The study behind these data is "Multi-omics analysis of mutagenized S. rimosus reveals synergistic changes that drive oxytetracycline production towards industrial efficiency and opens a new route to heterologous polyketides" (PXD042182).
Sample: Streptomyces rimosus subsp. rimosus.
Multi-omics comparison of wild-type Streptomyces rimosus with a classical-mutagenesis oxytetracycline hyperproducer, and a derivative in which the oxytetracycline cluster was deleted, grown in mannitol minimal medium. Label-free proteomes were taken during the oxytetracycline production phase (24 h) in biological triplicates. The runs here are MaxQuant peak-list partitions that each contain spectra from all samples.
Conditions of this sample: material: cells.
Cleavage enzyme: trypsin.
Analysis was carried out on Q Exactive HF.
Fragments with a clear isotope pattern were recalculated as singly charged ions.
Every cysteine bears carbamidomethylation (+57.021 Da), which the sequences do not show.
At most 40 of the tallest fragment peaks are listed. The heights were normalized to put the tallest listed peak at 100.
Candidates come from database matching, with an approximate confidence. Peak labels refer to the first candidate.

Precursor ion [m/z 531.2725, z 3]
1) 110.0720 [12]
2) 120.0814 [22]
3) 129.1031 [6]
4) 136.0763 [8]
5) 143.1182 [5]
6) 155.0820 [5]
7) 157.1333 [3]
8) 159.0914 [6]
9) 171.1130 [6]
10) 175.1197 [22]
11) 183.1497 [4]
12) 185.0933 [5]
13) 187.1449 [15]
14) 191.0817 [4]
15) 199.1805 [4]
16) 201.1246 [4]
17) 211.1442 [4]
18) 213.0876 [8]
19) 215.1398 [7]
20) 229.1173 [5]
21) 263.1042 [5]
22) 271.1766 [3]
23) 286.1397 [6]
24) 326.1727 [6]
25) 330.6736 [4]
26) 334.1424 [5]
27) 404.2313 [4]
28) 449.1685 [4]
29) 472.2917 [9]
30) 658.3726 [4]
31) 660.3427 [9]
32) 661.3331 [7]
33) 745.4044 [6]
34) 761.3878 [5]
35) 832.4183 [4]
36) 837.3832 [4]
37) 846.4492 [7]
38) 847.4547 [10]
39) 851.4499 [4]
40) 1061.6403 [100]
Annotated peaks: y6 (660.3427); y6++ (330.6736); y7 (761.3878); y8 (832.4183); b2 (229.1173); y1-H2O (129.1031); a2 (201.1246); imm F (120.0814)
Possible sequences:
  LDFDAVVATPDLMGK (good)
Modified residues: none; Precursor mass error: -0.4 ppm; Bond coverage: 4 of 14; From protein: Large ribosomal subunit protein uL1 (rplA, A0ABY3Z420); Position in protein: 108-122; Residues whose order the peaks leave open: L1-D2, F3-V7, P10-K15